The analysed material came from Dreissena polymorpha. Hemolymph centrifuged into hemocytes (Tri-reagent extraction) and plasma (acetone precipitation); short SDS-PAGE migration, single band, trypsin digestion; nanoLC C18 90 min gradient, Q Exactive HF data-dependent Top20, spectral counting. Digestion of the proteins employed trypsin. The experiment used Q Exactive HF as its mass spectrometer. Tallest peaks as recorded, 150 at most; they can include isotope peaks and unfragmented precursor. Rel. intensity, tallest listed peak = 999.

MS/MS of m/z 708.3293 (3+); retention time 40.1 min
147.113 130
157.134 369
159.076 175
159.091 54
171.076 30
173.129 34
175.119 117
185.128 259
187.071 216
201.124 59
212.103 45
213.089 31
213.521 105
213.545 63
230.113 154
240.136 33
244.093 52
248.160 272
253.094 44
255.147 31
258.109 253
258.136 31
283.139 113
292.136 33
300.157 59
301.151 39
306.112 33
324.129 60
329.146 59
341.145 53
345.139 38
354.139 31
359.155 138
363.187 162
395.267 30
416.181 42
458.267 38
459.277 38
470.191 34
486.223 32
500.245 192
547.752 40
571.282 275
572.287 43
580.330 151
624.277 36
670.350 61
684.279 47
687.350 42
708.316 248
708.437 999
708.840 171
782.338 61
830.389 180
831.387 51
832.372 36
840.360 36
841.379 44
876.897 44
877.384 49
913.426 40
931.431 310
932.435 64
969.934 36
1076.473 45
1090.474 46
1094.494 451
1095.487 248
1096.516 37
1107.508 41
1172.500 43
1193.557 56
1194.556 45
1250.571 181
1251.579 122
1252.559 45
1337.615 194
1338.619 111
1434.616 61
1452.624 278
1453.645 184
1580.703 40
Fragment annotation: y9 at 1094.49 | a2 at 157.13 | y8 at 931.43 | y13 at 1452.62 | y5 at 571.28 | y2 at 248.16 | b2 at 185.13 | AN(+0.98)A internal at 258.11 | AN(+0.98) internal at 187.07 | y12 at 1337.62 | y4 at 500.25 | b14 at 1453.65 | y11 at 1250.57 | y7 at 830.39 | AN(+0.98)-CO internal at 159.08 | y3 at 363.19 | TQ internal at 230.11 | N(+0.98)AAT internal at 359.16 | y1 at 147.11 | y11 isotope at 1251.58 | ATQ-H2O internal at 283.14 | y12 isotope at 1338.62 | y8 isotope at 932.44 | y13-H2O at 1434.62 | y14-NH3++ at 782.34 | y6 at 670.35 | AHD internal at 324.13 | AN(+0.98)AA internal at 329.15 | b3 at 300.16 | y10 at 1193.56 | QD internal at 244.09 | y7 isotope at 831.39 | TQ-H2O internal at 212.10 | y9-H2O at 1076.47 | y10 isotope at 1194.56 | y16++ at 876.90 | HD internal at 253.09 | y15++ at 841.38 | y5 isotope at 572.29 | ATQD internal at 416.18 | y9++ at 547.75 | y8-H2O at 913.43 | y14 at 1580.70 | ATQ internal at 301.15 | TQD internal at 345.14 | y18++ at 969.93 | y15-H2O++ at 832.37 | HDT internal at 354.14
Peptide matches:
1) IAN(+0.98)AATQDSGVYTC(+57.02)VAHDTK, 99%
Molecular formula: C88H139N25O34S
Calculated mass: 2121.9637 Da
Source protein: Uncharacterized protein (DPMN_121836, A0A9D4GNJ1)
Organism: Dreissena polymorpha